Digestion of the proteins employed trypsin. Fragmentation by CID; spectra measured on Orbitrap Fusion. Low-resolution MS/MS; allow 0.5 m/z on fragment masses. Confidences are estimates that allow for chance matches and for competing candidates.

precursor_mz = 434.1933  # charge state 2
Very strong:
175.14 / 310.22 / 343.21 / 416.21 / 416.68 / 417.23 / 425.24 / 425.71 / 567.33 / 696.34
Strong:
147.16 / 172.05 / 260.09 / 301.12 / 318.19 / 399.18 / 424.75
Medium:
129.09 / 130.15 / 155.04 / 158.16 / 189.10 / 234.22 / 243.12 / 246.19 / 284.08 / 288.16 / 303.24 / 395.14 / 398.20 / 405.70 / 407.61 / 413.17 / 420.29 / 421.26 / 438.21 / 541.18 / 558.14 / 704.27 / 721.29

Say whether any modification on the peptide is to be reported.
The answer is no.

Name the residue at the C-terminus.
That is lysine (K).

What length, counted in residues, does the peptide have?
The peptide has 7 residues.

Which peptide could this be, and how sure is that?
GNEEQYK
ID confidence: very strong, 99%

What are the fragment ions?
* 129.09 = y1-H2O
* 130.15 = y1-NH3
* 147.16 = y1
* 155.04 = b2-NH3
* 172.05 = b2
* 284.08 = b3-NH3
* 301.12 = b3
* 310.22 = y2
* 405.70 = y6++
* 413.17 = b4-NH3
* 420.29 = y3-H2O
* 425.24 = p-H2O++
* 438.21 = y3
* 541.18 = b5-NH3
* 558.14 = b5
* 567.33 = y4
* 696.34 = y5
* 704.27 = b6-NH3
* 721.29 = b6

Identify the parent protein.
Uncharacterized protein (AB1Y20_009329, A0AB34K0E6), residues 159 to 165.

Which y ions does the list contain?
y1, y2, y3, y4, y5 and y6.

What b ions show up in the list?
b2, b3, b5 and b6.

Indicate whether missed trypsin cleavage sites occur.
No site was missed.